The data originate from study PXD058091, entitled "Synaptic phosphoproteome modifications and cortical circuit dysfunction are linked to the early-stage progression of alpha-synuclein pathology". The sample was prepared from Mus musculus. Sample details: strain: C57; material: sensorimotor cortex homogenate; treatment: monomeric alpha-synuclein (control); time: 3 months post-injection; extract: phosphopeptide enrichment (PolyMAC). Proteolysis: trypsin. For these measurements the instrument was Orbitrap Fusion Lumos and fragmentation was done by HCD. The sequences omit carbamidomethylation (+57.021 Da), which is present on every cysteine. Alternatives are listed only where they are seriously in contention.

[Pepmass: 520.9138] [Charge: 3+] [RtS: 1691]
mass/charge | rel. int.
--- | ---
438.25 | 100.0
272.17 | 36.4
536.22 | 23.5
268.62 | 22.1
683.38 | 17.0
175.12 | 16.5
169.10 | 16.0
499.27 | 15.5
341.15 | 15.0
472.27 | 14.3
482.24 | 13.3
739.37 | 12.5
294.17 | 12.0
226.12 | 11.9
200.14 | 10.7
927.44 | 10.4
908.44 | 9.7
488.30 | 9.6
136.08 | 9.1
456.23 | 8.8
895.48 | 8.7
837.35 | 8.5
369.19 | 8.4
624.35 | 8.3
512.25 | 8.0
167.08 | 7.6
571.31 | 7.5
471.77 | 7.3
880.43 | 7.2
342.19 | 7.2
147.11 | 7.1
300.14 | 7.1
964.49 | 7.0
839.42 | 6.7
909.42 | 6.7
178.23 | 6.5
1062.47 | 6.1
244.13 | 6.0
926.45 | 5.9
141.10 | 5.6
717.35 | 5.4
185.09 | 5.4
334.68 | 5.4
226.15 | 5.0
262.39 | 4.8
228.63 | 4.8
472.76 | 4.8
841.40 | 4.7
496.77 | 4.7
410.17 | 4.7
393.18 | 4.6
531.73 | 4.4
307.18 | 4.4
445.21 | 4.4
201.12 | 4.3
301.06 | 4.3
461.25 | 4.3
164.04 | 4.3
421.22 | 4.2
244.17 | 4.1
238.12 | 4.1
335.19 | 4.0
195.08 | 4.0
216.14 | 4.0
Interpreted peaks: 141.10: PA-28 internal, 169.10: PA internal, 175.12: y1, 200.14: b2, 226.12: PQ internal, 226.15: KP internal, 268.62: y4^2+, 272.17: y2, 300.14: PAM internal, 341.15: PQD internal, 410.17: y7-18^2+, 438.25: y4-98, 482.24: b5-17, 499.27: b5, 531.73: y9^2+, 536.22: y4, 624.35: y6-98, 739.37: y7-98, 837.35: y7, 839.42: b8, 908.44: b9-18, 909.42: b9-17, 926.45: b9, 964.49: y9-98, 1062.47: y9
Putative peptide: AKPAMPQDSVPS[+79.9663]PR - 0.99
Backbone bonds with an ion: 8 of 13 | From protein: ATP-citrate synthase (Acly, Q3V117) | Position in protein: 470-483 | Measured neutral mass: 1559.720 Da | Residues whose order the peaks leave open: A1-K2, P3-M5, P6-Q7, P11-S12